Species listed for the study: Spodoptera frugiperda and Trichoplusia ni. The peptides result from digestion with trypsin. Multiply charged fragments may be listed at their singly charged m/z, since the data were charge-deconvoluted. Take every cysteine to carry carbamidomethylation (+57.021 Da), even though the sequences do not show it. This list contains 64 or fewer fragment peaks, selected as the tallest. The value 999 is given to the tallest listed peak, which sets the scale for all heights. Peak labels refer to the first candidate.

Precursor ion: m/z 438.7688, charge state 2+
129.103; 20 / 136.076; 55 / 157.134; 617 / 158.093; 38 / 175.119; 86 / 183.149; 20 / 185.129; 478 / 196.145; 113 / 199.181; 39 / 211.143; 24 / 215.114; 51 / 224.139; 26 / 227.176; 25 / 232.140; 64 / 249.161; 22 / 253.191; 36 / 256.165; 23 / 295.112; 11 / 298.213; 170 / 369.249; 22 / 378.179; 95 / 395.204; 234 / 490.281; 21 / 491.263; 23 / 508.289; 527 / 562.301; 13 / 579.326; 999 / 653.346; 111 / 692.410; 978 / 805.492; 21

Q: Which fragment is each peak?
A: 136.076 = imm Y, 157.134 = a2, 158.093 = y1-NH3, 175.119 = y1, 185.129 = b2, 199.181 = internal LL-CO, 215.114 = y2-NH3, 227.176 = internal LL, 232.140 = y2, 298.213 = b3, 369.249 = b4, 378.179 = y3-NH3, 395.204 = y3, 490.281 = y4-H2O, 491.263 = y4-NH3, 508.289 = y4, 562.301 = y5-NH3, 579.326 = y5, 692.410 = y6, 805.492 = y7

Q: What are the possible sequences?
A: ALLALYGR, probability 99%

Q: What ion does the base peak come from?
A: For m/z 579.326, the assignment is y5: the last 5 residues (ALYGR), charge 1+.

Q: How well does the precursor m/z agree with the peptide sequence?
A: The calculated m/z is 438.7687, so the error is +0.2 ppm.

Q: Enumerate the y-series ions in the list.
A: y1, y2, y3, y4, y5, y6 and y7.